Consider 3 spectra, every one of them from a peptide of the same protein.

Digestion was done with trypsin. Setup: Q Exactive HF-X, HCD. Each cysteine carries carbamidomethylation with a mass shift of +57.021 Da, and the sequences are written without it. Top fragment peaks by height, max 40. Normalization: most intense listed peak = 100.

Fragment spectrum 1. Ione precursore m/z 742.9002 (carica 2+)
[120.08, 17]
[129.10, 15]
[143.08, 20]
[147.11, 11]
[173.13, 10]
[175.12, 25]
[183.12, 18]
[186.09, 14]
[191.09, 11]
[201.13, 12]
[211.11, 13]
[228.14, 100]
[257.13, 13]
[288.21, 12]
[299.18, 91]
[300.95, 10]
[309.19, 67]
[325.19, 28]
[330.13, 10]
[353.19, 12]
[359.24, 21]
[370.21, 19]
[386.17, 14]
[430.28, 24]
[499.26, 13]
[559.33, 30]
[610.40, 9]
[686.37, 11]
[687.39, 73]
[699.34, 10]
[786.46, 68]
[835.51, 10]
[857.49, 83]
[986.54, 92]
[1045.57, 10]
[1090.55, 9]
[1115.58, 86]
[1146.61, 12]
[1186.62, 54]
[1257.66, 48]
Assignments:
m/z 175.12: y1
m/z 288.21: y2
m/z 359.24: y3
m/z 430.28: y4
m/z 559.33: y5
m/z 687.39: y6
m/z 786.46: y7
m/z 857.49: y8
m/z 986.54: y9
m/z 1115.58: y10
m/z 1186.62: y11
m/z 1257.66: y12
m/z 228.14: b2
m/z 299.18: b3
m/z 370.21: b4
m/z 499.26: b5
m/z 699.34: b7
m/z 211.11: b2-NH3
m/z 353.19: b4-NH3
m/z 143.08: internal AA
m/z 186.09: internal NA
m/z 257.13: internal NAA
m/z 330.13: internal AEE
m/z 386.17: internal NAAE
Proposed peptide: LNAAEEAVQEAAIR [99%]

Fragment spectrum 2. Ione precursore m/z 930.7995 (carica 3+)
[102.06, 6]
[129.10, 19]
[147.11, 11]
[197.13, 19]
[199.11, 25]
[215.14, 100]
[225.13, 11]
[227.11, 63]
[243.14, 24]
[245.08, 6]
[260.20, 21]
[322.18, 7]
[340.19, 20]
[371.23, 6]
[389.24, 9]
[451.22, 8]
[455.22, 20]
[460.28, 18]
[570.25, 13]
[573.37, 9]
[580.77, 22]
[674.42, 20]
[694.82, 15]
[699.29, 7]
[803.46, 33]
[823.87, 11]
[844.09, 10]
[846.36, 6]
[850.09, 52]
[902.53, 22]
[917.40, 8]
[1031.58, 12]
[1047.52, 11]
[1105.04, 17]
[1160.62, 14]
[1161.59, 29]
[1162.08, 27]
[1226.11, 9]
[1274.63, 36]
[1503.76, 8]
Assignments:
m/z 147.11: y1
m/z 260.20: y2
m/z 389.24: y3
m/z 460.28: y4
m/z 573.37: y5
m/z 674.42: y6
m/z 803.46: y7
m/z 902.53: y8
m/z 1031.58: y9
m/z 1160.62: y10
m/z 1503.76: y13
m/z 1047.52: y18++
m/z 1105.04: y19++
m/z 1226.11: y21++
m/z 1274.63: y22++
m/z 850.09: y22+++
m/z 243.14: b2
m/z 340.19: b3
m/z 129.10: y1-H2O
m/z 371.23: y3-H2O
m/z 225.13: b2-H2O
m/z 322.18: b3-H2O
m/z 451.22: b4-H2O
m/z 102.06: a1
m/z 215.14: a2
m/z 199.11: internal PE-CO
m/z 227.11: internal PE
m/z 245.08: internal DE
m/z 455.22: internal PELD
m/z 570.25: internal PELDD
m/z 699.29: internal PELDDE
Proposed peptide: ELPELDDEFAKDIDEEVETLAELK [99%]

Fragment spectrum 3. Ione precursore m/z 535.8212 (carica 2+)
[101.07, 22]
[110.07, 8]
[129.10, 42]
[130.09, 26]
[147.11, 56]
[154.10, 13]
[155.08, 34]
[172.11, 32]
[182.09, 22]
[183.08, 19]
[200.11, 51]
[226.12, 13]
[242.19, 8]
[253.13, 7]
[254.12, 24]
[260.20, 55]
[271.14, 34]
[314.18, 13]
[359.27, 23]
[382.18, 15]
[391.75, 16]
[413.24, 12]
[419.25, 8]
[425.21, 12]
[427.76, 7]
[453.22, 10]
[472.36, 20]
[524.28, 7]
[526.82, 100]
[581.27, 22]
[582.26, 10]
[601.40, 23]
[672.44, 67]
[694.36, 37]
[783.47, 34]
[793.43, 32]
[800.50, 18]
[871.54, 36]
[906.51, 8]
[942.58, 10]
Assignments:
m/z 147.11: y1
m/z 260.20: y2
m/z 359.27: y3
m/z 472.36: y4
m/z 601.40: y5
m/z 672.44: y6
m/z 800.50: y7
m/z 871.54: y8
m/z 942.58: y9
m/z 200.11: b2
m/z 271.14: b3
m/z 129.10: y1-H2O
m/z 130.09: y1-NH3
m/z 242.19: y2-H2O
m/z 783.47: y7-NH3
m/z 391.75: y7-H2O++
m/z 427.76: y8-NH3++
m/z 182.09: b2-H2O
m/z 183.08: b2-NH3
m/z 253.13: b3-H2O
m/z 254.12: b3-NH3
m/z 382.18: b4-NH3
m/z 453.22: b5-NH3
m/z 581.27: b6-H2O
m/z 582.26: b6-NH3
m/z 694.36: b7-H2O
m/z 793.43: b8-H2O
m/z 906.51: b9-H2O
m/z 101.07: a1
m/z 172.11: a2
m/z 526.82: prec-H2O++
m/z 314.18: internal AEL
m/z 413.24: internal AELV
Proposed peptide: QAAQAELVLK [99%]

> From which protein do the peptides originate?
Trigger factor (tig, A0A4R9CHU2, Carnobacterium divergens).

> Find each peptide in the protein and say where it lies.
QAAQAELVLK (146-155), ELPELDDEFAKDIDEEVETLAELK (245-268), LNAAEEAVQEAAIR (280-293).

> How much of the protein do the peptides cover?
Residues covered: 48; residues in the protein: 426; coverage: 11%.